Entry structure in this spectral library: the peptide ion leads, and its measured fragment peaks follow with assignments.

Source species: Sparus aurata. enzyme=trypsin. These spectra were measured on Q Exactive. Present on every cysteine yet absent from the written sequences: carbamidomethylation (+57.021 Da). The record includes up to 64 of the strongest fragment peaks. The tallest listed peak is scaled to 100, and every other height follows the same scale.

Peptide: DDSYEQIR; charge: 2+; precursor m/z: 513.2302
997.968 → 27
936.633 → 26
787.225 → 25
786.209 → 31
740.046 → 29
708.369 → 40 "y5"
599.523 → 28
573.979 → 25
545.303 → 100 "y4"
498.733 → 26
416.261 → 30 "y3"
376.169 → 21
328.887 → 25
290.657 → 24
273.300 → 24
268.738 → 24
246.126 → 42
231.061 → 70 "b2"
223.107 → 24
214.546 → 23
203.066 → 37 "a2"
196.550 → 32
191.631 → 21
185.055 → 65
175.119 → 56 "y1"
136.076 → 48 "Y immonium"
134.342 → 22
131.555 → 25
129.102 → 30
120.081 → 25
103.050 → 19
96.493 → 20
96.032 → 20
92.051 → 23
86.097 → 51 "L/I immonium"
85.737 → 22
84.081 → 36
82.273 → 27
74.890 → 22
72.081 → 61
P(correct): 99%

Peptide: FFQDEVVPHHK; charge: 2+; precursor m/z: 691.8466
1045.454 → 8
960.487 → 17 "y8"
918.337 → 8
845.463 → 13 "y7"
833.397 → 13
818.414 → 57
786.267 → 11
734.330 → 48
722.367 → 11
618.135 → 8
617.352 → 14 "y5"
616.558 → 7
571.199 → 8
549.164 → 23
531.153 → 15
518.283 → 71 "y4"
500.269 → 8 "y4-H2O"
475.810 → 8
433.244 → 9
390.404 → 8
372.179 → 10 "int. PHH"
354.185 → 10
347.722 → 7
321.155 → 13
319.110 → 26
295.143 → 16 "b2"
284.171 → 31 "y2"
267.149 → 55 "a2"
266.161 → 13 "y2-H2O"
252.504 → 7
247.075 → 11
244.131 → 7
242.022 → 8
235.118 → 16 "int. PH"
234.145 → 9
203.869 → 7
196.555 → 9
175.119 → 14
175.071 → 12
147.133 → 7
147.113 → 17 "y1"
142.698 → 8
136.076 → 11
129.102 → 15 "y1-H2O"
125.396 → 7
124.365 → 6
120.081 → 100 "F immonium"
110.563 → 10
110.072 → 17 "H immonium"
102.055 → 8 "E immonium"
101.071 → 23 "Q immonium"
P(correct): 99%

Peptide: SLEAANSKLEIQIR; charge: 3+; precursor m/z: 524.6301
1286.745 → 11
986.599 → 18 "y8"
942.193 → 12
899.565 → 14 "y7"
788.415 → 11
771.469 → 32 "y6"
764.918 → 9
686.885 → 19
674.370 → 19
658.386 → 21 "y5"
652.303 → 27
598.569 → 10
561.287 → 40
552.167 → 9
542.809 → 10
541.271 → 14
529.343 → 23 "y4"
506.234 → 38
493.804 → 11 "y8²⁺"
443.310 → 9
411.160 → 33
393.151 → 25
361.208 → 17
324.130 → 38
308.219 → 10
306.119 → 11
292.110 → 10
262.139 → 35
253.093 → 27
202.082 → 9
201.286 → 10
201.123 → 22 "b2"
201.086 → 10
186.087 → 12
175.119 → 15 "y1"
173.128 → 100 "a2"
147.112 → 15
136.075 → 10
130.086 → 10
129.102 → 32
128.107 → 11
119.471 → 8
115.087 → 12
113.260 → 9
110.559 → 9
110.071 → 13
P(correct): 99%